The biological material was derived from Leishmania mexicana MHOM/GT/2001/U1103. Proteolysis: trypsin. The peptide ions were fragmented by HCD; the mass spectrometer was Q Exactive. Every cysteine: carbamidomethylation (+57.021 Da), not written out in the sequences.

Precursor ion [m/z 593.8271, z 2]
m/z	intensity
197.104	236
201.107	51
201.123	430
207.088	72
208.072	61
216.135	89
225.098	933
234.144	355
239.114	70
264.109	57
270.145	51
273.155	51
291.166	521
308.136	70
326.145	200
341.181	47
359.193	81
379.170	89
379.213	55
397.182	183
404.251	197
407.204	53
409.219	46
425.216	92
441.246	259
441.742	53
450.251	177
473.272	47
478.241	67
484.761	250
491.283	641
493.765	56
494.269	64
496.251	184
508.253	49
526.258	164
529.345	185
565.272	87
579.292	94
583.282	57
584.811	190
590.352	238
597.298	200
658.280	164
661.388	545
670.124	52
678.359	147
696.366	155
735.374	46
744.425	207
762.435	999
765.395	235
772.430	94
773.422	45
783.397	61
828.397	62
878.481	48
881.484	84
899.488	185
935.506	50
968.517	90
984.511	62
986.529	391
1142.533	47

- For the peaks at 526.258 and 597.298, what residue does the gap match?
  With a residue mass of 71.037, alanine (A) matches the gap of 71.040.

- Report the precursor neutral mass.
  1185.640 Da, the result of (m/z minus 1.00728) times 2.

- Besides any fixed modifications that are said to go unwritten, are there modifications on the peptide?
  The answer is no.

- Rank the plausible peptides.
  1. SISHTAVSLGSK (confident)

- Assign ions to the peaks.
  197.104: internal SH-CO, 201.123: b2+, 207.088: internal SH-H2O, 216.135: y2-H2O+, 225.098: internal SH, 234.144: y2+, 239.114: internal HT, 270.145: b3-H2O+, 273.155: y3-H2O+, 291.166: y3+, 308.136: internal SHT-H2O, 326.145: internal SHT, 359.193: internal TAVS, 397.182: internal SHTA, 404.251: y4+, 407.204: b4-H2O+, 409.219: internal HTAV, 425.216: b4+, 441.246: y9-H2O++, 441.742: y9-NH3++, 450.251: y9++, 473.272: y5-H2O+, 484.761: y10-H2O++, 491.283: y5+, 493.765: y10++, 494.269: y10++ M+1, 508.253: b5-H2O+, 526.258: b5+, 579.292: b6-H2O+, 584.811: precursor-H2O++, 590.352: y6+, 597.298: b6+, 661.388: y7+, 678.359: b7-H2O+, 696.366: b7+, 744.425: y8-H2O+, 762.435: y8+, 765.395: b8-H2O+, 783.397: b8+, 878.481: b9-H2O+, 881.484: y9-H2O+, 899.488: y9+, 935.506: b10-H2O+, 968.517: y10-H2O+, 986.529: y10+

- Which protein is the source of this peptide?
  EF-hand domain-containing protein (LMXM_08_29_1170, E9ALV6), residues 99 to 110.

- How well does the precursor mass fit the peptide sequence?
  Compared with the calculated m/z (593.8250), the error amounts to +3.6 ppm.

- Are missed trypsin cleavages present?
  Missed sites: 0.

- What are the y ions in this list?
  y2, y3, y4, y5, y6, y7, y8, y9 and y10.